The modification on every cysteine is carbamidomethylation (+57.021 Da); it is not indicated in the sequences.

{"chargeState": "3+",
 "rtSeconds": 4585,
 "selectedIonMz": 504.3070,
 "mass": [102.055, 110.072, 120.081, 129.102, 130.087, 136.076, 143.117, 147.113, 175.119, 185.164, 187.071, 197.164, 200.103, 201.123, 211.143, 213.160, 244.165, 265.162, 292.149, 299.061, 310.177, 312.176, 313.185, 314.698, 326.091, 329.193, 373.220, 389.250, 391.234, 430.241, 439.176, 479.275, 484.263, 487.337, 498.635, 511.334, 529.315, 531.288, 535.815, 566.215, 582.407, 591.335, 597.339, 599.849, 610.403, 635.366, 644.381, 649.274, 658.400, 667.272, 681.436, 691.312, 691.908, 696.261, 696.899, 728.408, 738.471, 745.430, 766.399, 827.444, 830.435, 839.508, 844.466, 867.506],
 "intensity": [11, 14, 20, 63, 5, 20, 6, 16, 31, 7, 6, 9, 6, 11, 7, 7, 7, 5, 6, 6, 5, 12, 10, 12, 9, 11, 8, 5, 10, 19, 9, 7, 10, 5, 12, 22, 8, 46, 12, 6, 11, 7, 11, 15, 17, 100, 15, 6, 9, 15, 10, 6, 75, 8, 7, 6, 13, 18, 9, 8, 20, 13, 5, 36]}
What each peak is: 175.119 -> y1+ +R | 529.315 -> y4+ +PTR | 265.162 -> y4++ | 314.698 -> y5++ +V | 844.466 -> y7+ +SE | 479.275 -> y8++ +L | 535.815 -> y9++ +L | 599.849 -> y10++ +Q | 635.366 -> y11++ +A | 691.908 -> y12++ +L | 827.444 -> y7-NH3+ | 591.335 -> y10-NH3++ | 498.635 -> prec-NH3+++ | 313.185 -> internal-LAQ | 102.055 -> imm. E
Leading candidate: KLAQLLSEVPTRR
Confidence: 0.99
Modified residues: none
Chemical formula: C66H119N21O19
Theoretical neutral mass: 1509.8991 Da
Cleavages seen: 9 of 12
Observed mass: 1509.899 Da

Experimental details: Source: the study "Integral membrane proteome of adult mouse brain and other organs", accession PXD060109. Source species: Mus musculus. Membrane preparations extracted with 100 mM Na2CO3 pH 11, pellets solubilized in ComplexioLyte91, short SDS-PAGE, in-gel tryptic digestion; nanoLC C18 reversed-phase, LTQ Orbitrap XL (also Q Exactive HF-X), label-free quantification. Sample details: genotype: wild type; material: forebrain; extract: integral membrane fraction (carbonate-extracted); time: adult. Protease for the digest: trypsin.